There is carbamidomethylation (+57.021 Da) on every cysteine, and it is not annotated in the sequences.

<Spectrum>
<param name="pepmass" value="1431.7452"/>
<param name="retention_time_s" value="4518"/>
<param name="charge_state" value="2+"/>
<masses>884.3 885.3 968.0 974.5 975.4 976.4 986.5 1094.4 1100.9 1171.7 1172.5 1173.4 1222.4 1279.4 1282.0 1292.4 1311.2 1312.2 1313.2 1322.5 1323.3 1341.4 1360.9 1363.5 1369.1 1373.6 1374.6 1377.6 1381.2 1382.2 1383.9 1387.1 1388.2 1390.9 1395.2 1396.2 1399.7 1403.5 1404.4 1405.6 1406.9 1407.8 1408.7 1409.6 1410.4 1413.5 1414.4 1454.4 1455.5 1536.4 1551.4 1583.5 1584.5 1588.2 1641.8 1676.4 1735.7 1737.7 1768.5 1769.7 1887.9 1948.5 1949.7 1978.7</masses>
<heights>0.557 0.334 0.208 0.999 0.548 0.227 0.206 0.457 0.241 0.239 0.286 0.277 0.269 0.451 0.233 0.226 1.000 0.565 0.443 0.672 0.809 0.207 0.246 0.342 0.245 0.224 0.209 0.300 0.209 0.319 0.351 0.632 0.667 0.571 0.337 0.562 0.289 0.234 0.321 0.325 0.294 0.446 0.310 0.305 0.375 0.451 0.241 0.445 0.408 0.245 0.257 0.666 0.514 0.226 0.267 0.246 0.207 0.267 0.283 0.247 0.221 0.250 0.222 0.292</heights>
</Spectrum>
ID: MSHISTGGGASLELLEGKPLPGVLALDEA
Posterior probability: 0.90
Modifications: none | Formula: C125H208N32O42S | Mass error: -3.0 ppm | Cleavages seen: 7 of 28 | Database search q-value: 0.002 | Residues whose order the peaks leave open: M1-L14, P19-L20, P21-E28
Ion assignments:
m/z 1322.5: y27++ or b27++
m/z 1583.5: b16
m/z 1387.1: b28++
m/z 884.3: y9
m/z 1584.5: b16 isotope
m/z 1094.4: y11
m/z 1279.4: y13
m/z 1454.4: b15
m/z 1455.5: b15 isotope
m/z 885.3: y9 isotope
m/z 1978.7: b20
m/z 1222.4: y12
m/z 1341.4: b14

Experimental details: The protein sample was treated with trypsin for digestion. The method of fragmentation was CID. Fragment m/z values are accurate only to about 0.5.